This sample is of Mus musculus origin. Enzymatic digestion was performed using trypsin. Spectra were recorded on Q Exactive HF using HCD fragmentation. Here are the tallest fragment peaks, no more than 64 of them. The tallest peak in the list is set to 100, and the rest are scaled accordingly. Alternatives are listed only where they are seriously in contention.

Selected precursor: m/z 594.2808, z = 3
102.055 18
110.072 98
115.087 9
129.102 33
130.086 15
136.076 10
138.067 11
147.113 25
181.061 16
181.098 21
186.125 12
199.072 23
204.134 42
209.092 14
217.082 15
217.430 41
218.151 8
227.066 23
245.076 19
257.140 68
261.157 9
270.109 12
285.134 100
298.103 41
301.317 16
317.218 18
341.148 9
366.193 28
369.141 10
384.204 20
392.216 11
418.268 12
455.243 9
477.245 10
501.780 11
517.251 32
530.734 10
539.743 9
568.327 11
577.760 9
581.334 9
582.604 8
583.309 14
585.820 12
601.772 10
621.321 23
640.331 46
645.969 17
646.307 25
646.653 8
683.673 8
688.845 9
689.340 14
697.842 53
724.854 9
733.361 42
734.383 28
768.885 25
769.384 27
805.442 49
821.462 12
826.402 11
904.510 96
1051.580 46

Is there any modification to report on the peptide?
Yes, this peptide has deamidation on N5.

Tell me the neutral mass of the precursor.
The neutral mass is 1779.821 Da, from (m/z − 1.00728) × 3.

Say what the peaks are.
m/z 147.113: y1
m/z 204.134: y2
m/z 317.218: y3
m/z 418.268: y4
m/z 581.334: y5
m/z 501.780: y9++
m/z 583.309: y10++
m/z 640.331: y11++
m/z 697.842: y12++
m/z 733.361: y13++
m/z 768.885: y14++
m/z 826.402: y15++
m/z 245.076: b2
m/z 129.102: y1-H2O
m/z 130.086: y1-NH3
m/z 186.125: y2-H2O
m/z 688.845: y12-H2O++
m/z 689.340: y12-NH3++
m/z 724.854: y13-NH3++
m/z 227.066: b2-H2O
m/z 298.103: b3-H2O
m/z 369.141: b4-H2O
m/z 102.055: a1
m/z 217.082: a2
m/z 110.072: imm. H
m/z 136.076: imm. Y
m/z 769.384: y14++ 13C

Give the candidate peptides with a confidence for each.
* EDAAN(deam)NYARGHYTIGK (95%)